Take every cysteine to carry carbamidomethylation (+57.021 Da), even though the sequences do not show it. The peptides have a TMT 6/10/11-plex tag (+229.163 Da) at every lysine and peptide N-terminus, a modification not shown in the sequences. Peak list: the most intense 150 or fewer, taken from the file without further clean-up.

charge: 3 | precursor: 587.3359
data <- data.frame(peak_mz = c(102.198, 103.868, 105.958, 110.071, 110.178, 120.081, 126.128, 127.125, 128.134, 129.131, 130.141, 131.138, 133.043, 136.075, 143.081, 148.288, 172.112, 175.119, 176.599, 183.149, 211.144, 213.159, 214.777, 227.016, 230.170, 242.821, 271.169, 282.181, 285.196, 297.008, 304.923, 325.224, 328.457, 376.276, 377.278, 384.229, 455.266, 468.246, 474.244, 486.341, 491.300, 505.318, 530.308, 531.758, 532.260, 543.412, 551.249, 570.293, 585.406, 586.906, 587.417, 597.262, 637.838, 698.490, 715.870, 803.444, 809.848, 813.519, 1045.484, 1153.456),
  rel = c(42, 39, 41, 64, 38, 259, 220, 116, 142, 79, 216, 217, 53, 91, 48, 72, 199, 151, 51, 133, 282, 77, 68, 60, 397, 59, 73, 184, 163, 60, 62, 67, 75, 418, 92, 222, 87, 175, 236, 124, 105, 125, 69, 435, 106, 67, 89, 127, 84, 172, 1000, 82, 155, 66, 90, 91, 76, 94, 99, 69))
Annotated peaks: y1 at 175.12 | y4 at 486.34 | y5 at 585.41 | y6 at 698.49 | y7 at 813.52 | b6^2+ at 474.24 | b7^2+ at 531.76 | b9^2+ at 637.84 | b7-NH3 at 1045.48 | cleaved tag at 230.17 | reporter ion at 126.13 | reporter ion at 127.13 | reporter ion at 128.13 | reporter ion at 129.13 | reporter ion at 130.14 | reporter ion at 131.14 | b7^2+ iso1 at 532.26
Call: RDTMVDDLVVLVR (probable, 90%)
Modified residues: only the fixed ones; Calculated monoisotopic mass: 1758.9865 Da; Bonds covered: 5 of 12; Protein match: MACPF domain-containing protein (DNER, A0ABI8A6C1); Neutral mass: 1758.986 Da

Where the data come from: Sample organism: Felis catus. The sample: material: kidney medulla. Protease for the digest: trypsin. Note that the instrument was Orbitrap Fusion Lumos.